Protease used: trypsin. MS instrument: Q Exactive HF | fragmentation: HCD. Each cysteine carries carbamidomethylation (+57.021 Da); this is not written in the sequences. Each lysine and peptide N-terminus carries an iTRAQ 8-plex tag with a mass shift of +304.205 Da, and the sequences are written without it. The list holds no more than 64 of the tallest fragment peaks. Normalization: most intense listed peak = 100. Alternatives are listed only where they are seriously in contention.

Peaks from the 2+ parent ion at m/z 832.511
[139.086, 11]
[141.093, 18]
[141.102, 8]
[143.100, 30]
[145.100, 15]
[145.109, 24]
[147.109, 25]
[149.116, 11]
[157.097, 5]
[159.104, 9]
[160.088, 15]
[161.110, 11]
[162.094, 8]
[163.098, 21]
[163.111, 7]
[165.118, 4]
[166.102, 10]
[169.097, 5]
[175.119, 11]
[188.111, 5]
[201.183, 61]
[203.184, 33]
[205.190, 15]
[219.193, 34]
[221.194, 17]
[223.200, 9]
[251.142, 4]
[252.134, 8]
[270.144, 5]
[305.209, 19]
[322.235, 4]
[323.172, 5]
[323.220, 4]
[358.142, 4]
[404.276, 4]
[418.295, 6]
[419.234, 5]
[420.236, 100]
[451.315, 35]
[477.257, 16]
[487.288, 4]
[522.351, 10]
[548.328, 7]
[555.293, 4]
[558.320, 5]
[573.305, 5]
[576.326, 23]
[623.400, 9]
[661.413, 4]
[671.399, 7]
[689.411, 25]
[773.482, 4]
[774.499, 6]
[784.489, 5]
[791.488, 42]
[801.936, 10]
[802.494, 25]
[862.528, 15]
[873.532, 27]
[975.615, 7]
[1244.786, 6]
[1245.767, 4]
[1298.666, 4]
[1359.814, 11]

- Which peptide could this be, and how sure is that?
    N(deam)GVLLAPATAK (confident, 99%)

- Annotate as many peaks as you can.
  - y1, 451.315
- y2, 522.351
- y3, 623.400
- y5, 791.488
- y6, 862.528
- y7, 975.615
- y10, 1244.786
- b1, 420.236
- b2, 477.257
- b3, 576.326
- b4, 689.411
- b5, 802.494
- b6, 873.532
- y5-H2O, 773.482
- b3-H2O, 558.320
- b4-H2O, 671.399
- b5-H2O, 784.489
- a3, 548.328
- a4, 661.413
- a5, 774.499
- int(AP-CO), 141.102
- int(GV), 157.097
- int(AP), 169.097
- int(PAT-H2O), 252.134
- int(PAT), 270.144
- cleaved tag, 305.209

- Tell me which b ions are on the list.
  b1, b2, b3, b4, b5 and b6.